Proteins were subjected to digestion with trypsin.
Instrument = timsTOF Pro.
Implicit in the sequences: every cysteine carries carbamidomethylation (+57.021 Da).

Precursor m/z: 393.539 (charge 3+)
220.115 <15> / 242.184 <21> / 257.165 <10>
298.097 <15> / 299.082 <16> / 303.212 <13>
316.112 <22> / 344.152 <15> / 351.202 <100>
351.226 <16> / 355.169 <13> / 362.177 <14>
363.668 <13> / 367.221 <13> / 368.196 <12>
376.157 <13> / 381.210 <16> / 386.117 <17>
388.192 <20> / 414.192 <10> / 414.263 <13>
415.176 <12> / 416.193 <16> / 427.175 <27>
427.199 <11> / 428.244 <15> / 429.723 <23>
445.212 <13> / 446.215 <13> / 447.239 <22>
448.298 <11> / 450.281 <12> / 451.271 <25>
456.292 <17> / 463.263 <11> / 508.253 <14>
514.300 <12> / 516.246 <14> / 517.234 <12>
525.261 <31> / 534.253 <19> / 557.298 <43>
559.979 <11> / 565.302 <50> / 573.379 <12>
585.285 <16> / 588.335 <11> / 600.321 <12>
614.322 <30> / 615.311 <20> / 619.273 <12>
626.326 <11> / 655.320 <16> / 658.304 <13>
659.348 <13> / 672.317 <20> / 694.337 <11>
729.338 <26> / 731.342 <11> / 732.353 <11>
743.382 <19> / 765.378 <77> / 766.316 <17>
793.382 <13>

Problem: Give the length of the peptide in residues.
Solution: It has 11 residues.

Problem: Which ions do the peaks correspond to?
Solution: y3 351.202 | y5 565.302 | y6 694.337 | y7 765.378 | y8 2+ 447.239 | b6 614.322 | b7 729.338 | int AED 316.112

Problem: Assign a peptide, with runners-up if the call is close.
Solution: GDLKAEDVFGK
Match confidence: 99%